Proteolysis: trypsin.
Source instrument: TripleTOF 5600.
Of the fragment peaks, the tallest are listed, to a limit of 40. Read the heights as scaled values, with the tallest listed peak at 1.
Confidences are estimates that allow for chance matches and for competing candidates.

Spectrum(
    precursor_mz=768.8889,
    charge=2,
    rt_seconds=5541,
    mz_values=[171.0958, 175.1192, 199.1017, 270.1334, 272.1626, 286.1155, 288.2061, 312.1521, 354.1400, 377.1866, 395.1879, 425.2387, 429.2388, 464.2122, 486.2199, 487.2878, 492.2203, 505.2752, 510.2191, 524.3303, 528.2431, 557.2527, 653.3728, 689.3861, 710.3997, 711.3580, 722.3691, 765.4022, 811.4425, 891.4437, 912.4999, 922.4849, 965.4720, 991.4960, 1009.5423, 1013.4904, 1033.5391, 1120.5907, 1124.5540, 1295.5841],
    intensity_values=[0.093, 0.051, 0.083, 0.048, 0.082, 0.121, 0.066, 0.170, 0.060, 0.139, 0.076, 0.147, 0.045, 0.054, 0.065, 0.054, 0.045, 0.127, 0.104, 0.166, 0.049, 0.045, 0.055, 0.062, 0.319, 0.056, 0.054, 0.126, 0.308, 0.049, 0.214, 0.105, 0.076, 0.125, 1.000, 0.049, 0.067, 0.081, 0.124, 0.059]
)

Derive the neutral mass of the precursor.
The calculation (m/z − 1.00728) × 2 returns 1535.763 Da.

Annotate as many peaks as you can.
y1 +R: 175.1192
y2 +L: 288.2061
y4 +VH: 524.3303
y5 +E: 653.3728
y6 +G: 710.3997
y7 +T: 811.4425
y9 +PT: 1009.5423
y9^2: 505.2752
b3 +[-17.0265]-QLS: 312.1521
b5-H2O: 510.2191
int. PTTGE: 486.2199

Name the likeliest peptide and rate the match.
[-17.0265]-QLSTDPTTGEVHLR (near certain)

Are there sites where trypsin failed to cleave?
No.

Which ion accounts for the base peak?
m/z 1009.5423 represents y9, namely the last 9 residues (PTTGEVHLR), charge 1+.

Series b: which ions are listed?
b3.